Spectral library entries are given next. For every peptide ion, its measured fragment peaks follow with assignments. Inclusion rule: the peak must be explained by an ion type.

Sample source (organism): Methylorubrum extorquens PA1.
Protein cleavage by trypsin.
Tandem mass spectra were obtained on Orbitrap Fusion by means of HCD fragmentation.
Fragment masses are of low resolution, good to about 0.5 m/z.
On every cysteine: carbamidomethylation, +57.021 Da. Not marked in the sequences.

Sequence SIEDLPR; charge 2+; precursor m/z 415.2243
173.11	100.0% = a2
175.17	9.6% = y1
201.11	13.3% = b2
255.14	12.6% = y2-NH3
272.14	10.7% = y2
385.27	25.4% = y3
386.29	4.2% = y3 M+1
500.29	14.0% = y4
501.29	2.6% = y4 M+1
611.47	5.2% = y5-H2O
629.34	40.4% = y5
630.29	10.3% = y5 M+1
P(correct): 99%

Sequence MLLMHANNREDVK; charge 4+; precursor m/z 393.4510
110.25	31.8% = immonium H
129.24	67.4% = y1-H2O
147.13	58.3% = y1
217.21	66.7% = a2
246.18	100.0% = y2
473.32	10.7% = y8 2+ or y4-NH3
489.25	26.2% = b4
541.74	83.5% = y9 2+ or b9 2+
629.31	19.0% = y5-NH3
664.18	9.8% = y11 2+
874.50	15.2% = y7
875.61	11.0% = y7 M+1
945.57	20.8% = y8
946.61	14.4% = y8 M+1
P(correct): 99%

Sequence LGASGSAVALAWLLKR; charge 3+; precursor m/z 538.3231
143.15	33.0% = a2
171.11	99.8% = b2
175.09	50.5% = y1
405.22	18.8% = b10-H2O 2+
455.25	22.9% = b6-H2O
511.32	21.7% = y4-H2O
529.40	48.6% = y4
535.40	21.2% = y9 2+
570.87	33.0% = y10 2+
614.49	40.8% = y11 2+
643.06	74.5% = y12 2+
686.84	57.3% = y13 2+
715.48	59.7% = y5
716.56	24.8% = y5 M+1
722.40	29.9% = y14 2+
750.76	100.0% = y15 2+
786.60	70.6% = y6
787.54	31.6% = y6 M+1
899.62	31.4% = y7
900.63	22.9% = y7 M+1
970.66	45.3% = y8
P(correct): 99%